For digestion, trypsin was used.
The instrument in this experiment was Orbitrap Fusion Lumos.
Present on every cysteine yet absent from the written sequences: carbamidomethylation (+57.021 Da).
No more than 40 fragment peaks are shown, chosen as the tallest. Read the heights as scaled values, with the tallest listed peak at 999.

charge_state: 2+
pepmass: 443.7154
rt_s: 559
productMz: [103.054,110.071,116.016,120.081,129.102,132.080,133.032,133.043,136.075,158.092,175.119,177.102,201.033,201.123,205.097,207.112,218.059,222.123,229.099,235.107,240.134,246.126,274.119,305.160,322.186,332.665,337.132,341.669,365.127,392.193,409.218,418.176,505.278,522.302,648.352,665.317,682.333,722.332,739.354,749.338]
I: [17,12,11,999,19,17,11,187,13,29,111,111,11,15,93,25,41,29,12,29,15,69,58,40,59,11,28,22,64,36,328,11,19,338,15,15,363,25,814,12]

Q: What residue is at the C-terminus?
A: R, arginine.

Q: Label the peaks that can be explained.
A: 120.081 (Imm-F); 133.043 (Imm-C(cam)); 158.092 (y1-NH3); 175.119 (y1); 177.102 (a2); 201.123 (internal-LS); 205.097 (b2); 207.112 (internal-SF-CO); 218.059 (internal-GC); 235.107 (internal-SF); 246.126 (internal-CL-CO); 274.119 (internal-CL); 305.160 (y2-NH3); 322.186 (y2); 332.665 (y5-H2O²⁺); 337.132 (a3); 341.669 (y5²⁺); 365.127 (b3); 392.193 (y3-NH3); 409.218 (y3); 418.176 (internal-GCLS); 505.278 (y4-NH3); 522.302 (y4); 682.333 (y5); 722.332 (y6-NH3); 739.354 (y6)

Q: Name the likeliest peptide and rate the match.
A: FGCLSFR (99%)

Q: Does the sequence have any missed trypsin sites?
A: Zero missed sites.

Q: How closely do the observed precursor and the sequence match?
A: The mass error is -0.5 ppm, as the calculated m/z is 443.7156.

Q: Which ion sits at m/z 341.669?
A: At m/z 341.669 the ion is y5²⁺, which denotes the last 5 residues (CLSFR), charge 2+.